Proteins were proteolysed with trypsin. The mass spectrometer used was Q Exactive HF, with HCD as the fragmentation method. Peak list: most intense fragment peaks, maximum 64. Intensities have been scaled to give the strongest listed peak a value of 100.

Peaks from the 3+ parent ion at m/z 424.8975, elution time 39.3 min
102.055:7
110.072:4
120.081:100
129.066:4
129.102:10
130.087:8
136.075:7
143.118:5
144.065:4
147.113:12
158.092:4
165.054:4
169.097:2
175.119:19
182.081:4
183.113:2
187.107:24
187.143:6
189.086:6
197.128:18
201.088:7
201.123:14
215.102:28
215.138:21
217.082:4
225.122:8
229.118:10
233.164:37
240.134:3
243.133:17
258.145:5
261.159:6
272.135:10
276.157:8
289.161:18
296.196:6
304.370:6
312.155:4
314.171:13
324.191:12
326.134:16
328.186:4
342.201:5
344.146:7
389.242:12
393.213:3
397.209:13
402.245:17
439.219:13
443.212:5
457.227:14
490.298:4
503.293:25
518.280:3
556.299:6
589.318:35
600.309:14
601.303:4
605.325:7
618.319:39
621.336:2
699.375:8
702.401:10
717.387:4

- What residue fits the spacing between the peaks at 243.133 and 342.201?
  The gap equals 99.068 and corresponds to valine (V), which has a residue mass of 99.068.

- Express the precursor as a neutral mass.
  It is 1271.671 Da, since (m/z − 1.00728) × 3 gives that value.

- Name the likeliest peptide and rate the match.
  1. ELVDVVDTLNR, very high, 99%

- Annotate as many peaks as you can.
  a1	102.055
y1-17	158.092
y1	175.119
a2	215.138
b2-18	225.122
b2	243.133
y2-17	272.135
y2	289.161
internal VDV	314.171
b3-18	324.191
internal LVD	328.186
b3	342.201
y3	402.245
b4-18	439.219
b4	457.227
y4	503.293
b5	556.299
y5-18	600.309
y5	618.319
y6-18	699.375
y6	717.387

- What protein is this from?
  Uncharacterized protein (PCOR1329_LOCUS79978, A0ABN9XYE4, Prorocentrum cordatum), residues 134 to 144.

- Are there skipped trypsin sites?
  No site was missed.

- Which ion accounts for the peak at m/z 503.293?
  The peak at m/z 503.293 is y4: the last 4 residues (TLNR), charge 1+.